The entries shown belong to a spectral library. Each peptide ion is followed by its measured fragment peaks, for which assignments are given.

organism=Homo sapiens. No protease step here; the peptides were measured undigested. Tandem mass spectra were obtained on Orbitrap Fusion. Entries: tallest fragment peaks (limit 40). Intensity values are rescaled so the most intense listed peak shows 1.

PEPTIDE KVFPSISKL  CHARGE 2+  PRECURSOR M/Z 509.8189
m_z 1342.654 y 0.014 | m_z 1018.630 y 1.000 ann parent | m_z 1001.607 y 0.025 | m_z 999.501 y 0.014 | m_z 890.535 y 0.032 ann y8 | m_z 886.415 y 0.013 |
m_z 818.377 y 0.012 | m_z 806.442 y 0.016 | m_z 791.466 y 0.067 ann y7 | m_z 759.441 y 0.016 ann b7 | m_z 672.408 y 0.016 ann b6 | m_z 644.400 y 0.052 ann y6 |
m_z 513.304 y 0.015 | m_z 375.239 y 0.012 ann b3 | m_z 347.229 y 0.011 ann y3 | m_z 314.150 y 0.010 | m_z 280.165 y 0.011 ann b5++ | m_z 260.197 y 0.012 ann y2 |
m_z 231.149 y 0.015 | m_z 216.134 y 0.030 | m_z 185.165 y 0.011 | m_z 185.092 y 0.018 | m_z 183.149 y 0.014 | m_z 175.086 y 0.011 |
m_z 173.481 y 0.011 | m_z 173.128 y 0.011 | m_z 132.101 y 0.013 ann y1 | m_z 129.102 y 0.169 | m_z 120.081 y 0.015 ann immonium F | m_z 86.096 y 0.062 ann immonium L/I |
m_z 84.080 y 0.122 ann immonium K-NH3
How sure: very high, 99%